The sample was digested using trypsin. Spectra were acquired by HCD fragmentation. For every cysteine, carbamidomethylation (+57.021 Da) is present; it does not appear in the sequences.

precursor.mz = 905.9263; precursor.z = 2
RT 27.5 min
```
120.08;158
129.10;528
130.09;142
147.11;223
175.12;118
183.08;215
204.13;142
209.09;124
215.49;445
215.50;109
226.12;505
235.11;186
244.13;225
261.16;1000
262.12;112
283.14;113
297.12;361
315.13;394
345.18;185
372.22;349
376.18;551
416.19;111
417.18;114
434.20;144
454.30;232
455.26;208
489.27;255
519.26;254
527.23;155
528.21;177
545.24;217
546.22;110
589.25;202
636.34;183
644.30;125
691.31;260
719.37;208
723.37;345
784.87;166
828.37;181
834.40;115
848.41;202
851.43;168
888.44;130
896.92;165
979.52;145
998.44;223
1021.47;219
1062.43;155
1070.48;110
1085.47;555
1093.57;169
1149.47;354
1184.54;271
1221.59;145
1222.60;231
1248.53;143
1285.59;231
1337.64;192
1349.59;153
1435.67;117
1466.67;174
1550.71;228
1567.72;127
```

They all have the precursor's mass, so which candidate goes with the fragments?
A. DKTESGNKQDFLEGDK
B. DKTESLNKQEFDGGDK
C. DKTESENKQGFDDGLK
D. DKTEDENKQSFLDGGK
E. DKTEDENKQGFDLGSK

Answer: D

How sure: firm, 99%
Annotation:
immonium F	120.08
y1-H2O	129.10
y1-NH3	130.09
y1	147.11
y2	204.13
b2-H2O	226.12
int. SF	235.11
b2	244.13
y3	261.16
b3	345.18
y4	376.18
y5	489.27
b5	589.25
y6	636.34
y7	723.37
y8-NH3	834.40
y15++	848.41
y8	851.43
precursor-H2O++	896.92
y9	979.52
b9-H2O	1070.48
y10	1093.57
y11	1222.60
y12	1337.64
b12	1435.67
y13	1466.67
b13	1550.71
y14	1567.72
Another precursor seems to contribute: EANFTVSSM(ox)HGDM(ox)PQK (2+), giving b3 315.13, y3 372.22, y4 519.26, y6 691.31, y7 828.37, y9 1062.43, y10 1149.47, y11 1248.53, y12 1349.59